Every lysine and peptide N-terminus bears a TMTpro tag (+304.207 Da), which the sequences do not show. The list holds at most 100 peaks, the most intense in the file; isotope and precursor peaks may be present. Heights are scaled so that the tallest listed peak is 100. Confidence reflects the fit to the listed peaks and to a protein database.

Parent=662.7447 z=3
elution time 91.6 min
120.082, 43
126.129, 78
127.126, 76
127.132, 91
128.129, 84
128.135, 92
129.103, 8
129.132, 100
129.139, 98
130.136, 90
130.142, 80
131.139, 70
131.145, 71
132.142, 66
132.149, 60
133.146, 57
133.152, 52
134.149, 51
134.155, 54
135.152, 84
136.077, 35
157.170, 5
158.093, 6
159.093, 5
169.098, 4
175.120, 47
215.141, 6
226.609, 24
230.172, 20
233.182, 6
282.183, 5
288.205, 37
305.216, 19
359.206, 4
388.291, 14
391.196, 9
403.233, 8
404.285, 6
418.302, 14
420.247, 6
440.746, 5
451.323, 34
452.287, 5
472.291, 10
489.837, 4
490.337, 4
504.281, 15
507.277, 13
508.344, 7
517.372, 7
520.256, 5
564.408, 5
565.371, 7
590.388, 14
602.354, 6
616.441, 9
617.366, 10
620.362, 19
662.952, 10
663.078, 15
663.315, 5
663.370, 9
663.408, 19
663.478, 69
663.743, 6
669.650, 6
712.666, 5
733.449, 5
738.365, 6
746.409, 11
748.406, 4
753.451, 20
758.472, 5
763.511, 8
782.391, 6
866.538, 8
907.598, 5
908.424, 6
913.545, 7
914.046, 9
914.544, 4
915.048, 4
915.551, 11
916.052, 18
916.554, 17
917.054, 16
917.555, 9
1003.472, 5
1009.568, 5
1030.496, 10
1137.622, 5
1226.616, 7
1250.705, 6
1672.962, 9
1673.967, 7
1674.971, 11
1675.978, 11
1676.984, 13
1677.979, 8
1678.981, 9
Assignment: KLQFLFELPSR
Match probability: 99%
Calculated mass: 1985.1959 Da
Precursor error: +8.2 ppm
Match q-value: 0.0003
Taxon: Mus musculus
Neutral mass: 1985.212 Da
Stretches of unproven order: K1-Q3, F4-L5, F6-E7, P9-S10
Marked peaks: 120.082 (immonium F), 126.129 (reporter), 127.126 (reporter), 127.132 (reporter), 128.129 (reporter), 128.135 (reporter), 129.132 (reporter), 129.139 (reporter), 130.136 (reporter), 130.142 (reporter), 131.139 (reporter), 131.145 (reporter), 132.142 (reporter), 132.149 (reporter), 133.146 (reporter), 133.152 (reporter), 134.149 (reporter), 134.155 (reporter), 135.152 (reporter), 158.093 (y1-NH3), 175.120 (y1), 305.216 (cleaved tag), 359.206 (y3), 472.291 (y4), 489.837 (b3(2+)), 490.337 (b3(2+)+i), 748.406 (y6)

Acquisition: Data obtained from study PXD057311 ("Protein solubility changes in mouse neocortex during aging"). organism=Mus musculus. Conditions of this sample: run type: fraction series; material: neocortex; fraction: basic pH fraction 54. Digestion of the proteins employed trypsin. MS2 spectra: HCD, acquired on Orbitrap Exploris 480.